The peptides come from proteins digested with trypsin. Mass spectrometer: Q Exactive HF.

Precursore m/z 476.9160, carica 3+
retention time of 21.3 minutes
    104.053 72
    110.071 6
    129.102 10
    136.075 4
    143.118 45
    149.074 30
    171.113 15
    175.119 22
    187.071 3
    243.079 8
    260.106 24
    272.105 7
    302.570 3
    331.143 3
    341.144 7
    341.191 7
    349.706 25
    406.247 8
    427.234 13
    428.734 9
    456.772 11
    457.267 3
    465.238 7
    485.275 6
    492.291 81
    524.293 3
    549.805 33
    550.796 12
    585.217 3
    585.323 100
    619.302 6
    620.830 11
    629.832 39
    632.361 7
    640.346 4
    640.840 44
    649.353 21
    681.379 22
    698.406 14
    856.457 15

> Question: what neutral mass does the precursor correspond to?
By the relation M = (m/z − 1.00728) × 3, M is 1427.726 Da.

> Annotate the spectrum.
175.119 -> y1 +R, 698.406 -> y6, 349.706 -> y6^2, 406.247 -> y7^2 +L, 456.772 -> y8^2 +T, 492.291 -> y9^2 +A, 549.805 -> y10^2 +D, 585.323 -> y11^2 +A, 649.353 -> y12^2 +Q, 260.106 -> b2 +MQ, 331.143 -> b3 +A, 681.379 -> y6-17, 341.191 -> y6-17^2, 640.346 -> y12-18^2, 640.840 -> y12-17^2, 243.079 -> b2-17, 619.302 -> b12-17^2, 187.071 -> int. AD, 524.293 -> int. PAAQR, 104.053 -> imm M

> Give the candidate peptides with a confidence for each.
MQADATLPAAQRR [99%]

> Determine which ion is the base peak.
That's y11^2 at m/z 585.323, in other words the last 11 residues (ADATLPAAQRR), charge 2+.

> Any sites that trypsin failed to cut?
1, located after R12.